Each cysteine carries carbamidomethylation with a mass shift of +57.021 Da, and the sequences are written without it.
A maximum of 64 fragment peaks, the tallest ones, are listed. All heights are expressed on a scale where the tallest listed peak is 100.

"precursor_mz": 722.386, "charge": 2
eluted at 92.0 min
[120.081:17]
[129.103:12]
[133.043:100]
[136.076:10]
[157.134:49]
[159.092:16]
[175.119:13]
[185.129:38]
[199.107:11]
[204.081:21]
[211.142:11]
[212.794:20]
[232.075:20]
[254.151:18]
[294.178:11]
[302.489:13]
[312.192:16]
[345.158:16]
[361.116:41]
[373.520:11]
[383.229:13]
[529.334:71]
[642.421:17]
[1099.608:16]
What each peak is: 529.334: y5 | 642.421: y6 | 1099.608: y10 | 185.129: b2 | 345.158: b3 | 129.103: y1-H2O | 157.134: a2 | 312.192: LPT internal | 361.116: CAE internal | 383.229: PTIA internal | 133.043: imm(C(cam)) | 159.092: imm(W)
Ranking:
1. ALCAEAWLPTIAK, 90%
PTMs: only the fixed ones
Formula: C66H106N16O18S
Bonds covered: 4 of 12
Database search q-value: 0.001
Observed mass: 1442.757 Da
Order not fixed by the main ion series: A1-L2, A4-W7, P9-K13

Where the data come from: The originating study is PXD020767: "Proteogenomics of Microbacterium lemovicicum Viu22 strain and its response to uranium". The analysed material came from Microbacterium sp. LEw-1055. Sample conditions: strain: Viu22. Digestion was done with trypsin. Spectra were acquired on Q Exactive HF.